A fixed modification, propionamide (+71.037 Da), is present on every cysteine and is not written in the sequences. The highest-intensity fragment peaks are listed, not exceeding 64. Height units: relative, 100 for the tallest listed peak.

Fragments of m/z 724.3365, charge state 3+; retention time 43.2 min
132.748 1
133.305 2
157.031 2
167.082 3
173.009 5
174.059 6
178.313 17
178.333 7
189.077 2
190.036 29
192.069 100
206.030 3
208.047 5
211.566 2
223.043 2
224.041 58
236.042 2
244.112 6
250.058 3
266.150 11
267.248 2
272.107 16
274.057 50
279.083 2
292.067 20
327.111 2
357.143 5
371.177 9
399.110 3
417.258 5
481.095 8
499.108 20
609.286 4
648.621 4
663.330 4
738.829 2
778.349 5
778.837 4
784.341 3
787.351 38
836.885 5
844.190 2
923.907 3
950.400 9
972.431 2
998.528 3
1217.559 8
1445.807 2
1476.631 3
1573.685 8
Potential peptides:
1) AGVPCVPGSDGPLGDDMDKNR (near certain, 99%)
Modified residues: only the fixed ones | Elemental formula: C88H143N27O33S2 | Calculated monoisotopic mass: 2169.9783 Da | Precursor mass error: +4.3 ppm | Bonds covered: 10 of 20 | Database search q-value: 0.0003 | Order not fixed by the main ion series: A1-V3, G8-D10, G11-L13, G14-D15, M17-D18, K19-R21
Assignments: 417.26 -> y3, 609.29 -> y11++, 648.62 -> y18+++, 663.33 -> y5, 738.83 -> y14++, 778.35 -> y6, 778.84 -> y15-NH3++, 787.35 -> y15++, 836.89 -> y16++, 923.91 -> y17++, 950.40 -> y8, 972.43 -> y18++, 1217.56 -> y11, 1476.63 -> y14, 1573.69 -> y15

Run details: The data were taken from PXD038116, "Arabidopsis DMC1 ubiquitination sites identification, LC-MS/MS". The study asks how the meiotic recombinase DMC1 of Arabidopsis is ubiquitinated and degraded. Recombinant DMC1 expressed in and purified from E. coli was ubiquitinated in vitro and analysed by LC-MS/MS to map ubiquitinated lysines. In vitro ubiquitinated recombinant DMC1 reduced with DTT, alkylated with acrylamide, FASP trypsin digestion; nanoLC (EASY-nLC 1200, C18) on Orbitrap Fusion Lumos, data-dependent HCD MS/MS. Sample details: organism: Arabidopsis thaliana; material: recombinant DMC1 protein purified from Escherichia coli; treatment: in vitro ubiquitination assay. Protease used: trypsin. Mass spectrometer used: Orbitrap Fusion Lumos.